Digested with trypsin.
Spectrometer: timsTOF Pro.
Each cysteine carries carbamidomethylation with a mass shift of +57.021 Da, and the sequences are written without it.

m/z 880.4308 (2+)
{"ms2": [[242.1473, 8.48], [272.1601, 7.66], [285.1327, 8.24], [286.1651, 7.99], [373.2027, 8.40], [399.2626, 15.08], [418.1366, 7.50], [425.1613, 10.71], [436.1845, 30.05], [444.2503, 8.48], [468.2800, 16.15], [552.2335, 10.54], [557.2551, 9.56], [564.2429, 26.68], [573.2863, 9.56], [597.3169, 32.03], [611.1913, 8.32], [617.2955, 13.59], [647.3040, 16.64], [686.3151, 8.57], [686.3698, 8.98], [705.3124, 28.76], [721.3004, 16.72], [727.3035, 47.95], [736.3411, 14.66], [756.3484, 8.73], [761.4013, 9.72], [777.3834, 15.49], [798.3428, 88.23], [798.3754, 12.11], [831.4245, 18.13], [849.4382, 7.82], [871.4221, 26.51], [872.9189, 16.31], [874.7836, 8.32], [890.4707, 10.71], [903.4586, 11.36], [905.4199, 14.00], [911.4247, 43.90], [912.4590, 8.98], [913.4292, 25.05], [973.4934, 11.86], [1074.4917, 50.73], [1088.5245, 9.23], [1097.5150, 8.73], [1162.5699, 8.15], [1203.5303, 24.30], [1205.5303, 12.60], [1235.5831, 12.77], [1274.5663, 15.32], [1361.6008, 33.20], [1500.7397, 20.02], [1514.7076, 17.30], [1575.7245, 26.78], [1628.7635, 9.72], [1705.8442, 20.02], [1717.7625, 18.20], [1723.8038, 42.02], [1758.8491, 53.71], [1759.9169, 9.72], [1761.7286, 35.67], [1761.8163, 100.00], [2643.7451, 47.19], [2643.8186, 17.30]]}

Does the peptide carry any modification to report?
No, nothing to report.

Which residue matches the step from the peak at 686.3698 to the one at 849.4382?
Observed 163.0684, residue mass 163.0633, matched to tyrosine (Y).

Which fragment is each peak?
436.1845 y3 +CEK, 564.2429 y4 +Q, 727.3035 y5 +Y, 798.3428 y6 +A, 911.4247 y7 +L, 1074.4917 y8 +Y, 1203.5303 y9 +E, 1274.5663 y10 +A, 1361.6008 y11 +S, 1575.7245 y13 +LT, 399.2626 b4, 686.3698 b7 +SAE, 849.4382 b8 +Y, 1628.7635 y14-H2O, 468.2800 b5-H2O, 831.4245 b8-H2O, 871.4221 precursor-H2O²⁺, 418.1366 int. QCE

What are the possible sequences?
LALTSAEYLAYQCEK, probability 0.99

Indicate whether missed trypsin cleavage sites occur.
No missed cleavages.

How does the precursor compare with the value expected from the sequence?
The error is -1.6 ppm relative to the theoretical m/z of 880.4322.

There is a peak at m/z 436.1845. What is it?
Assignment for m/z 436.1845: y3, i.e. the last 3 residues (CEK), charge 1+.